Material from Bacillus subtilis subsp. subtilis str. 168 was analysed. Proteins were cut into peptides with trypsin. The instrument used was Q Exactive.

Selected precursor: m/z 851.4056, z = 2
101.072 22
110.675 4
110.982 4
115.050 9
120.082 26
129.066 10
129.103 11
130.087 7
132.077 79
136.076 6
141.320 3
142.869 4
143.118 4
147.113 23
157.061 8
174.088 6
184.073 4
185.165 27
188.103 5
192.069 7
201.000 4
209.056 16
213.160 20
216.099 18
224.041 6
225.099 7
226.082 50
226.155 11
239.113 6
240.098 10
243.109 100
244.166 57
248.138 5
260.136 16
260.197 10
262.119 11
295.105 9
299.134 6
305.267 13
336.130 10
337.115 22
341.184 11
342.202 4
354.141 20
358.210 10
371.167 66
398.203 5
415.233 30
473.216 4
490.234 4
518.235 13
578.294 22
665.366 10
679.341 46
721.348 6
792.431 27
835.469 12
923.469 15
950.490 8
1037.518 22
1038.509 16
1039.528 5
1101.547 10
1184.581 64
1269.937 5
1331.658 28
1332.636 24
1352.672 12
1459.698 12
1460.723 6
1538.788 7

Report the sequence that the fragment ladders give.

Precursor m/z 851.4056 at 2+ works out to 1700.797 Da neutral mass.

y-ion ladder, read starting at the C-terminus, from H2O plus a proton (19.018):
y1 147.113: +128.095 = K
y2 244.166: +97.053 = P
y3 358.210: +114.044 = N
y4 415.233: +57.023 = G
y5 578.294: +163.061 = Y
y6 679.341: +101.047 = T
y7 792.431: +113.090 = L/I
y8 923.469: +131.038 = M
y9 1037.518: +114.049 = N
y10 1184.581: +147.063 = F
y11 1331.658: +147.077 = F
y12 1459.698: +128.040 = Q
Interval from the last y ion to the full peptide (MH+): 242.11 = possibly N + Q (order not shown)

b series, N-terminal residue first, counted from a proton (1.007):
b2 243.109: +242.102 = possibly N + Q (order not shown)
b3 371.167: +128.058 = Q
b4 518.235: +147.068 = F

These steps get as far as [242.102 Da]QFFNMLTYGNPK, leaving the gaps open. Mass does not tell L from I, so L stands for either.

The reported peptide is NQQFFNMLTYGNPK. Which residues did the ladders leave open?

NQ weighs 242.102, for the gap of 242.102.
Calculated mass 1700.798 Da; observed 1700.797 Da.

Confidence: almost certain
Ion assignments:
101.07  immonium Q
120.08  immonium F
129.10  y(1)-H2O
130.09  y(1)-NH3
136.08  immonium Y
147.11  y(1)
225.10  b(2)-H2O
226.08  b(2)-NH3
226.16  y(2)-H2O
243.11  b(2)
244.17  y(2)
262.12  int. FN
341.18  y(3)-NH3
354.14  b(3)-NH3
358.21  y(3)
371.17  b(3)
398.20  y(4)-NH3
415.23  y(4)
518.24  b(4)
578.29  y(5)
679.34  y(6)
721.35  y(12)-H2O(2+)
792.43  y(7)
923.47  y(8)
1037.52  y(9)
1184.58  y(10)
1331.66  y(11)
1459.70  y(12)